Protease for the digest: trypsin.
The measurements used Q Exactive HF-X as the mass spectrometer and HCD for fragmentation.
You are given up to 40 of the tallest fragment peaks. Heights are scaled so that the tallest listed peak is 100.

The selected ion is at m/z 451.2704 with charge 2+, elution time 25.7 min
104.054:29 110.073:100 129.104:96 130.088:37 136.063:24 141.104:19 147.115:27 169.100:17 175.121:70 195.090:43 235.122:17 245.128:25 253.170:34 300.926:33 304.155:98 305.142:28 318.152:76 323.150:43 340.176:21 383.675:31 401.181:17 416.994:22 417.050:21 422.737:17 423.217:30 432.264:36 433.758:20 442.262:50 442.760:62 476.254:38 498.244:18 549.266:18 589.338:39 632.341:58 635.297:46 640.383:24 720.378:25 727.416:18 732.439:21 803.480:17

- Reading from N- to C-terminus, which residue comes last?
  Arginine (R)

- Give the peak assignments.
  175.121 [y1] | 432.264 [y4] | 632.341 [y6] | 640.383 [b6] | 727.416 [b7] | 245.128 [y2-NH3] | 253.170 [b2-NH3] | 442.262 [precursor-H2O^2] | 442.760 [precursor-NH3^2]

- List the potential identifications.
  LRAEGISR
How sure: 95%
Probably co-isolated: DREPHMLSGGQK/3 at m/z 452.23, with 147.115 [y1] | 401.181 [b3] | 476.254 [y5] | 589.338 [y6] | 635.297 [b5] | 720.378 [y7]